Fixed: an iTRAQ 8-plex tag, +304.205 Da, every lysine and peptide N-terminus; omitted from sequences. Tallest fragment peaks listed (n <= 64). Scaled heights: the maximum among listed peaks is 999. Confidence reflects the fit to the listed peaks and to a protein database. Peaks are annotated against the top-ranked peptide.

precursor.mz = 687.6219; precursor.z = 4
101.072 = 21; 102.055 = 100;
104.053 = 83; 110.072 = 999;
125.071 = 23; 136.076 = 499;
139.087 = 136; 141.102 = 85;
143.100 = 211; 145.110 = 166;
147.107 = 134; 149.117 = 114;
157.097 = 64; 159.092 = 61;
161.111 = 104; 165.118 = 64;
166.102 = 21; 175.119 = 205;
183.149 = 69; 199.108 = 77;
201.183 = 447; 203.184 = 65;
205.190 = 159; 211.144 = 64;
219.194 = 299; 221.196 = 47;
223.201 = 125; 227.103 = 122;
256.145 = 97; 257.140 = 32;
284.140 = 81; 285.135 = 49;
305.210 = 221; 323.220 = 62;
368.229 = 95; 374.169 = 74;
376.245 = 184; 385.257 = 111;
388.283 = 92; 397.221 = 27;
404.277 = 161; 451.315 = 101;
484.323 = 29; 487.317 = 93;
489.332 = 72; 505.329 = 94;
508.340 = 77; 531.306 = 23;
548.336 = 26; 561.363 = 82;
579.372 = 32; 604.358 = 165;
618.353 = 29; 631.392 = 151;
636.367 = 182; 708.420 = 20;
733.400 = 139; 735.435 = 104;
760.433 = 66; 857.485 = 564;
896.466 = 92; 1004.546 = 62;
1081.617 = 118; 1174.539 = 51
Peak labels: Imm-H (110.07), y7 (857.49), Imm-Y (136.08), cleaved tag (305.21), y1 (175.12), b1 (376.25), b3 (604.36), y5 (631.39), b4 (733.40), PE internal (227.10), y3 (385.26), Imm-E (102.06), y3-NH3 (368.23), b5 (896.47), PE-CO internal (199.11), FPE internal (374.17), b2 (489.33), PL-CO internal (183.15), y6 (760.43), PL internal (211.14), y8 (1004.55), HF internal (285.14), HF-CO internal (257.14), y4 (484.32), DK internal (548.34)
Hits:
  ALDEYYDKHFPEFVPLR (0.99)
Modified residues: only the fixed ones | Molecular formula: C116[13C]14H191N29[15N]2O34 | Calculated mass: 2746.4580 Da | Error: +0.2 ppm | Backbone bonds with an ion: 12 of 16

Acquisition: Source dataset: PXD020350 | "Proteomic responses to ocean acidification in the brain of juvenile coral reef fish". The sample under study is from Acanthochromis polyacanthus. The sample: material: whole brain; time: juvenile, 5 weeks old; extract: protein, tryptic peptides, SCX fractionated; mixed channels: control and elevated CO2 (short-term, long-term, inter-generational) for sensitive and tolerant parental phenotypes. The protein sample was treated with trypsin for digestion. Source instrument: Q Exactive HF.